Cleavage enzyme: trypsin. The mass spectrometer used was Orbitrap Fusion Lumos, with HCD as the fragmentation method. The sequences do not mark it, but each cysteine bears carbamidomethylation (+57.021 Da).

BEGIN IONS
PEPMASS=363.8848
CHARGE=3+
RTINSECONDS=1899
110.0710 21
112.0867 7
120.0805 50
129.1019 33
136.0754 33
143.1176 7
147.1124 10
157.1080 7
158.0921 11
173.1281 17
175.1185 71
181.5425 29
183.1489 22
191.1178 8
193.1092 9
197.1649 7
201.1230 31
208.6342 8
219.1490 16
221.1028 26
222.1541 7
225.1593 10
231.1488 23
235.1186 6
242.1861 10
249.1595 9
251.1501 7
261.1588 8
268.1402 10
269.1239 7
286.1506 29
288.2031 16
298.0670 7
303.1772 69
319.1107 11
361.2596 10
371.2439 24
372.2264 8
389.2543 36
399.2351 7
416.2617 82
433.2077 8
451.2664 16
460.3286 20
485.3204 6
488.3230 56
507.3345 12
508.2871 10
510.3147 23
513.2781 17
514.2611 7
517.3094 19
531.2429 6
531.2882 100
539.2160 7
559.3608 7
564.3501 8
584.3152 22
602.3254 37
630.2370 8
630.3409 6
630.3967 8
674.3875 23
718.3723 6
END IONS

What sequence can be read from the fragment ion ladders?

The precursor at m/z 363.8848 with charge 3+ has a neutral mass of 1088.633 Da.

Start at 19.018 (water plus a proton) and follow the y series from the C-terminus:
y1 175.1185: +156.1007 = R
y2 303.1772: +128.0587 = Q
y3 416.2617: +113.0845 = L/I
y4 531.2882: +115.0265 = D
y5 602.3254: +71.0372 = A
Subtracting the last y ion from MH+: 487.31 = an open gap

For the b series, read from the N-terminus and start from a proton (1.007):
b2 242.1861: +241.1788 = a gap consistent with K + L/I
b3 389.2543: +147.0682 = F
b4 488.3230: +99.0687 = V
b5 559.3608: +71.0378 = A
b6 674.3875: +115.0267 = D
Delta mass, final b ion to full peptide (MH+ minus water): 397.24 = an open gap

Putting the steps together: <241.1788>FVADLQR. This is not a full sequence. Leu and Ile weigh the same, so both are written L.

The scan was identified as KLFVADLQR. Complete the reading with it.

241.1788 = KL (calculated 241.179)
Calculated mass 1088.634 Da; observed 1088.633 Da.

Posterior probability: 99%
Assigned peaks: 531.2882: y4; 416.2617: y3; 175.1185: y1; 303.1772: y2; 488.3230: b4; 120.0805: immonium F; 602.3254: y5; 389.2543: b3; 286.1506: y2-NH3; 371.2439: b3-H2O; 674.3875: b6; 584.3152: y5-H2O; 460.3286: a4; 513.2781: y4-H2O; 158.0921: y1-NH3; 242.1861: b2; 225.1593: b2-NH3; 361.2596: a3; 372.2264: b3-NH3; 261.1588: LF internal; 433.2077: FVAD internal; 208.6342: y3²⁺; 559.3608: b5; 112.0867: immonium R-NH3; 514.2611: y4-NH3; 399.2351: y3-NH3; 157.1080: y1-H2O